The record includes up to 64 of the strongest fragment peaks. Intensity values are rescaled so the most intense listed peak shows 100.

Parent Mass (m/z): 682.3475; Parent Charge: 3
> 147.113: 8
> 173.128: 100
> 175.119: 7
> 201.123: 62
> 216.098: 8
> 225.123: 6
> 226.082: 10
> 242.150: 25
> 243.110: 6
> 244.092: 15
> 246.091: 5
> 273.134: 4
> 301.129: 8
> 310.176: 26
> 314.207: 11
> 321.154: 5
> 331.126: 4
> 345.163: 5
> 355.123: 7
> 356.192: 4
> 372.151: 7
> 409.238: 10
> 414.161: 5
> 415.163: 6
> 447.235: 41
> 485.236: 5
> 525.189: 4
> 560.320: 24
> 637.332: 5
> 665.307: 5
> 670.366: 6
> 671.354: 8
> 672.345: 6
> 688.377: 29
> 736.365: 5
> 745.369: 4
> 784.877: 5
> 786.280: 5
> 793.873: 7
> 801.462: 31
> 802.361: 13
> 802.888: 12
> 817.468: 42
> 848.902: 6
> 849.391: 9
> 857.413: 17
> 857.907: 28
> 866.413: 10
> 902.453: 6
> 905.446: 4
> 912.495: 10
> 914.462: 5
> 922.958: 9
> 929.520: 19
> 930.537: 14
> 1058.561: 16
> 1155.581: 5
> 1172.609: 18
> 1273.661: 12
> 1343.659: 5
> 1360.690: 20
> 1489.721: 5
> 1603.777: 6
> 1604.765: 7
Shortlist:
- SLLQNESTNEQLQIHYK: 0.99
Modified residues: none | Calculated monoisotopic mass: 2044.0225 Da | Cleavages seen: 15 of 16 | Observed mass: 2044.021 Da | Residues whose order the peaks leave open: S1-L2
Peak annotations: [(147.113, "y1"), (173.128, "a2"), (201.123, "b2"), (216.098, "int. TN"), (226.082, "int. NE-H2O"), (242.150, "int. LQ"), (243.110, "int. QN"), (244.092, "int. NE"), (273.134, "int. HY-CO"), (301.129, "int. HY"), (310.176, "y2"), (314.207, "b3"), (331.126, "int. NES"), (356.192, "int. LQN"), (372.151, "int. QNE"), (447.235, "y3"), (485.236, "int. LQNE"), (560.320, "y4"), (637.332, "y10++"), (671.354, "y5-NH3"), (688.377, "y5"), (736.365, "y12-H2O++"), (745.369, "y12++"), (793.873, "y13-NH3++"), (801.462, "y6"), (857.413, "y14-H2O++"), (857.907, "y14-NH3++"), (866.413, "y14++"), (912.495, "y7-NH3"), (922.958, "y15++"), (929.520, "y7"), (1058.561, "y8"), (1155.581, "y9-NH3"), (1172.609, "y9"), (1273.661, "y10"), (1343.659, "y11-NH3"), (1360.690, "y11"), (1489.721, "y12"), (1603.777, "y13")]

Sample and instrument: Source organism: Homo sapiens. Fragmented using HCD.